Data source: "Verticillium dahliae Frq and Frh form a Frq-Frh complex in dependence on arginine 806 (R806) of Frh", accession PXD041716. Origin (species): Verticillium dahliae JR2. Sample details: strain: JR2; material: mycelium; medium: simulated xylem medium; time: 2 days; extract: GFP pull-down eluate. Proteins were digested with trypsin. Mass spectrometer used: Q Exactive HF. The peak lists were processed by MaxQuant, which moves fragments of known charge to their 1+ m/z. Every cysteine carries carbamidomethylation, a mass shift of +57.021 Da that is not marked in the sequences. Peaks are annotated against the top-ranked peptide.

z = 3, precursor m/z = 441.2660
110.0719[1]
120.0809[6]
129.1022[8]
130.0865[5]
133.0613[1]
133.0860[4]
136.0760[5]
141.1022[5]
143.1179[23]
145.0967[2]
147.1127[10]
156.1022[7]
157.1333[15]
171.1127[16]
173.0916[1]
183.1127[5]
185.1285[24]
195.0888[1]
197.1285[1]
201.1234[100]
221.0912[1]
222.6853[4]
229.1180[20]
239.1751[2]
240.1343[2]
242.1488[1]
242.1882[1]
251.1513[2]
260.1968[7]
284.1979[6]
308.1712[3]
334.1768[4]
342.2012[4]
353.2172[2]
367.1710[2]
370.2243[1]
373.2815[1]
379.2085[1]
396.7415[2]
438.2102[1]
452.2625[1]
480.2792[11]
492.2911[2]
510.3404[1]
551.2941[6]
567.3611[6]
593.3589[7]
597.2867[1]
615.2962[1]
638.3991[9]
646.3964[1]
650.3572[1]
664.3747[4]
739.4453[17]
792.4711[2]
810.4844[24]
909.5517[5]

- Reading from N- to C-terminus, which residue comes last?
  The residue is lysine (K).

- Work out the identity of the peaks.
  y1 +K 147.1127, y2 +I 260.1968, y3 +L 373.2815, y4 +H 510.3404, y5 +G 567.3611, y6 +A 638.3991, y7 +T 739.4453, y7²⁺ 370.2243, y8 +A 810.4844, y9 +V 909.5517, b2 +DI 229.1180, b3 +L 342.2012, y1-H2O 129.1022, y1-NH3 130.0865, y2-H2O 242.1882, y8-H2O 792.4711, y8-H2O²⁺ 396.7415, a2 201.1234, internal-AV-CO 143.1179, internal-AT-CO 145.0967, internal-LA-CO 157.1333, internal-AV 171.1127, internal-AT 173.0916, internal-LA 185.1285, internal-GH 195.0888, internal-AVA 242.1488, internal-HL 251.1513, internal-LAV 284.1979, internal-GHL 308.1712, internal-TAGH 367.1710, internal-AGHL 379.2085, imm. H 110.0719

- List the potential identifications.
  DILAVATAGHLIK
Certainty: 99%

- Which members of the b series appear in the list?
  b2 and b3.

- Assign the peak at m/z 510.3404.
  The ion observed at m/z 510.3404 is y4. It represents the last 4 residues (HLIK), charge 1+.

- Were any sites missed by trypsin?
  It has none.